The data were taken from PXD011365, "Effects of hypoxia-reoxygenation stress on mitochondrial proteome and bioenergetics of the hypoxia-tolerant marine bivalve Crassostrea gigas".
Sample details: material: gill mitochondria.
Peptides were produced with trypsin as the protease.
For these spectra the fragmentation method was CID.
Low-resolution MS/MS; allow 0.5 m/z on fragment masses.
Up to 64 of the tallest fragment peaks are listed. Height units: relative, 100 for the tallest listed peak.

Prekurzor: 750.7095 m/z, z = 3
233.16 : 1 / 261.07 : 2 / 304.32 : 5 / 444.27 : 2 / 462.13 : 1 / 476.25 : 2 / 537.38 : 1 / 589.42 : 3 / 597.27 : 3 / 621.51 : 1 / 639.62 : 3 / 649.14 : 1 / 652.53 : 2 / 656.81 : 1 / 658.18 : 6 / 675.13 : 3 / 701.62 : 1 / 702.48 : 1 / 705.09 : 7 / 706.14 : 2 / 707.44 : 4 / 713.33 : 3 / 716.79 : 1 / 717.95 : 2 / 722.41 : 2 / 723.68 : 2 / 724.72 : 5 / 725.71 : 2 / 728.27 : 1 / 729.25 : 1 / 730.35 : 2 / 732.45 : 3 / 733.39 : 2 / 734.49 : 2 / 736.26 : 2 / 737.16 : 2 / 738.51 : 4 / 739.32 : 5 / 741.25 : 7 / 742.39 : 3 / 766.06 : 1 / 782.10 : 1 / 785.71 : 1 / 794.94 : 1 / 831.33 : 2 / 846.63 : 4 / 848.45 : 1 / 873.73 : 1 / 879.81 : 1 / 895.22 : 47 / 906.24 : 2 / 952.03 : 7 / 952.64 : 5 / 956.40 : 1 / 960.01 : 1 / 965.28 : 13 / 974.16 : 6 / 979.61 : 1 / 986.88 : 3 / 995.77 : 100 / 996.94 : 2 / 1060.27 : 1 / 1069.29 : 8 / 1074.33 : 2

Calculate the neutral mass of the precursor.
In daltons, 2249.107, from (m/z − 1.00728) × 3.

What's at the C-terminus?
Arginine, i.e. R.

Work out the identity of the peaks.
b2 at 261.07, y2 at 304.32, y4 at 476.25, y12++ at 639.62, y13++ at 675.13, y14++ at 724.72, y16++ at 846.63, y17++ at 895.22, y18++ at 952.03, b19-H2O++ at 965.28, b19++ at 974.16, y19++ at 995.77, y20++ at 1069.29

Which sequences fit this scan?
1. IFSNPEDVAGFGGKEIIGDER (very high)

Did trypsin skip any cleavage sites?
missed=1; after K14.

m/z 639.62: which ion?
The signal at m/z 639.62 corresponds to y12++, namely the last 12 residues (GFGGKEIIGDER), charge 2+.

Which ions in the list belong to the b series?
b2 and b19.